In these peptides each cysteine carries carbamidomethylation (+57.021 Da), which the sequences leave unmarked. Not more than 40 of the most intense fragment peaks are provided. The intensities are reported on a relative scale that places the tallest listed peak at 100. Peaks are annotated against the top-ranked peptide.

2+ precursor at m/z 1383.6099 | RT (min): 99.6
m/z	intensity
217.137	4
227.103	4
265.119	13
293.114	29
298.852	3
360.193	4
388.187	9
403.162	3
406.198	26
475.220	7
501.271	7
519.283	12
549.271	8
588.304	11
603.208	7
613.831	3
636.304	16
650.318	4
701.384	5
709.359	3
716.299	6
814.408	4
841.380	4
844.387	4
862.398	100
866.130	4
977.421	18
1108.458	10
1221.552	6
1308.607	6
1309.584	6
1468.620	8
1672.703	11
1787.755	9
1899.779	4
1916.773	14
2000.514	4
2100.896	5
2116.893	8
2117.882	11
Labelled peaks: 227.10 is internal-PE, 265.12 is a2+, 293.11 is b2+, 388.19 is b3-H2O+, 406.20 is b3+, 501.27 is b4-H2O+, 519.28 is b4+, 549.27 is y4+, 603.21 is internal-PESCE, 636.30 is y5+, 650.32 is b5+, 844.39 is y7-H2O+, 862.40 is y7+, 977.42 is y8+, 1108.46 is y9+, 1221.55 is y10+, 1468.62 is y12+, 1672.70 is y14+, 1916.77 is y16+, 2116.89 is y18+, 2117.88 is y18+ isotope
Match: EYILMSIEDGFCSLMDPESCELK
Chance of being right: 99%
Modifications: only the fixed ones
Elemental formula: C118H184N26O42S4
Theoretical neutral mass: 2765.1944 Da
Precursor mass error: +3.9 ppm
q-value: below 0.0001

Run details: Apparently 1 µg total protein injected on a Q Exactive with a 12 cm column at room temperature; acetic acid may have been used in extraction. Enzyme: trypsin. Note that fragmentation was by HCD.